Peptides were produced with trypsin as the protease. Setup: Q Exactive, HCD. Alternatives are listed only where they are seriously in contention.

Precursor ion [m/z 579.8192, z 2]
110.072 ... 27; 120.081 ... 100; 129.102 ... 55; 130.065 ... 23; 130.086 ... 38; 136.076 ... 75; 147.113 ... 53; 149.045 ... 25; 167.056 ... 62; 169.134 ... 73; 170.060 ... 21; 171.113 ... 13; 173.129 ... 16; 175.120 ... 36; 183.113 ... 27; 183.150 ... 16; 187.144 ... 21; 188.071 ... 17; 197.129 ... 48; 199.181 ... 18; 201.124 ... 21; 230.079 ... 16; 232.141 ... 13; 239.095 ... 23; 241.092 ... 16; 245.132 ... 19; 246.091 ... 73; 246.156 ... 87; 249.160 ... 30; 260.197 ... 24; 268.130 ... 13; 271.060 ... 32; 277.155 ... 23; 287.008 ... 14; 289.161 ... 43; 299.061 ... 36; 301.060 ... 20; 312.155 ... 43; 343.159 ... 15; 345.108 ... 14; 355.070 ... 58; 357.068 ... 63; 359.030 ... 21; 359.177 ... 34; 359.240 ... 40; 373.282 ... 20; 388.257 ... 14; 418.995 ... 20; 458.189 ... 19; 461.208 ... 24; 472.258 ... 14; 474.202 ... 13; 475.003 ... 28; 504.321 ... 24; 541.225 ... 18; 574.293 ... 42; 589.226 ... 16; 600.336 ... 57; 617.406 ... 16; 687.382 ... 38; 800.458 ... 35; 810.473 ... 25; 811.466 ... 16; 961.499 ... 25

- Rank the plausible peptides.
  {"MNILIIGN(deam)GGR": 0.98}

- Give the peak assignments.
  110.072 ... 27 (unknown); 120.081 ... 100 (unknown); 129.102 ... 55 (unknown); 130.065 ... 23 (unknown); 130.086 ... 38 (unknown); 136.076 ... 75 (unknown); 147.113 ... 53 (unknown); 149.045 ... 25 (unknown); 167.056 ... 62 (unknown); 169.134 ... 73 (unknown); 170.060 ... 21 (unknown); 171.113 ... 13 (unknown); 173.129 ... 16 (unknown); 175.120 ... 36 (y1); 183.113 ... 27 (unknown); 183.150 ... 16 (unknown); 187.144 ... 21 (unknown); 188.071 ... 17 (unknown); 197.129 ... 48 (unknown); 199.181 ... 18 (unknown); 201.124 ... 21 (unknown); 230.079 ... 16 (unknown); 232.141 ... 13 (y2); 239.095 ... 23 (unknown); 241.092 ... 16 (unknown); 245.132 ... 19 (unknown); 246.091 ... 73 (b2); 246.156 ... 87 (unknown); 249.160 ... 30 (unknown); 260.197 ... 24 (unknown); 268.130 ... 13 (unknown); 271.060 ... 32 (unknown); 277.155 ... 23 (unknown); 287.008 ... 14 (unknown); 289.161 ... 43 (y3); 299.061 ... 36 (unknown); 301.060 ... 20 (unknown); 312.155 ... 43 (unknown); 343.159 ... 15 (unknown); 345.108 ... 14 (unknown); 355.070 ... 58 (unknown); 357.068 ... 63 (unknown); 359.030 ... 21 (unknown); 359.177 ... 34 (b3); 359.240 ... 40 (unknown); 373.282 ... 20 (unknown); 388.257 ... 14 (unknown); 418.995 ... 20 (unknown); 458.189 ... 19 (unknown); 461.208 ... 24 (y5); 472.258 ... 14 (b4); 474.202 ... 13 (unknown); 475.003 ... 28 (unknown); 504.321 ... 24 (unknown); 541.225 ... 18 (unknown); 574.293 ... 42 (y6); 589.226 ... 16 (unknown); 600.336 ... 57 (unknown); 617.406 ... 16 (unknown); 687.382 ... 38 (y7); 800.458 ... 35 (y8); 810.473 ... 25 (unknown); 811.466 ... 16 (unknown); 961.499 ... 25 (unknown)